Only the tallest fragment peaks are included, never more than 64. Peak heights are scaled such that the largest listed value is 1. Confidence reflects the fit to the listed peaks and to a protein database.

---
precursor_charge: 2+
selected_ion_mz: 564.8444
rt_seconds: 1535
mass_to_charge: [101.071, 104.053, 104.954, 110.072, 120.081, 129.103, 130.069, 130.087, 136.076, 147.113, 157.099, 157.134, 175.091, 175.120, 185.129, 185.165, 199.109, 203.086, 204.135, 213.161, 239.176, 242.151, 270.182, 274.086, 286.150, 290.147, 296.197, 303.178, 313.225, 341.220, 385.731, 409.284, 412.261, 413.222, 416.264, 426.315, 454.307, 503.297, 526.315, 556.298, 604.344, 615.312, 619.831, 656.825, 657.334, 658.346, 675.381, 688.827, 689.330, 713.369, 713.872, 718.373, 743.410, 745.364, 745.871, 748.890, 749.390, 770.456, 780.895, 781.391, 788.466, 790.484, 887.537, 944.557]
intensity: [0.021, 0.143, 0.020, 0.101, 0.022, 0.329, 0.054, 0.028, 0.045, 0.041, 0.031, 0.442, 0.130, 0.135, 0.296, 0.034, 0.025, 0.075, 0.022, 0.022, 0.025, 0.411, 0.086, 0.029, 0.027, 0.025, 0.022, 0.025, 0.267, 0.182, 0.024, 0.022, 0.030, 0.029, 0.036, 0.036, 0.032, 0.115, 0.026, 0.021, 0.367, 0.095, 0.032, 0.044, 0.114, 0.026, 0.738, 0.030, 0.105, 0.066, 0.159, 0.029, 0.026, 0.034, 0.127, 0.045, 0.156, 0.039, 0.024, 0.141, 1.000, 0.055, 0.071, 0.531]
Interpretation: ALGVLATSIQR
Confidence: 0.99
Elemental formula: C49H89N15O15
Precursor mass error: +7.1 ppm
Intensity explained: 70%
Backbone bonds with an ion: 9 of 10
From protein: Arginine N-succinyltransferase, beta subunit, putative (DVU_1592, Q72BP2)
Position in protein: 411-421
Measured neutral mass: 1127.674 Da
Annotated peaks: 788.466 y7+, 675.381 y6+, 944.557 y9+, 157.134 a2+, 242.151 b3+, 604.344 y5+, 129.103 int. GV-CO, 185.129 b2+, 313.225 a4+, 341.220 b4+, 175.120 y1+, 503.297 y4+, 270.182 int. LGV, 887.537 y8+, 770.456 y7-H2O+, 416.264 y3+, 185.165 int. VL-CO, 454.307 b5+, 157.099 int. GV, 286.150 y2-NH3+, 303.178 y2+, 385.731 y7-H2O++, 213.161 int. VL, 101.071 imm Q

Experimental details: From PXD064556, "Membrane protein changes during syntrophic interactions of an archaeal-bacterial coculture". Organisms in this study: Nitratidesulfovibrio vulgaris str. Hildenborough and Methanococcus maripaludis S2. The sample: material: whole cells; medium: CCMA medium, anaerobic, 37 °C; time: stationary phase. Proteins were subjected to digestion with trypsin. Instrument: Orbitrap Exploris 480; fragmentation: HCD.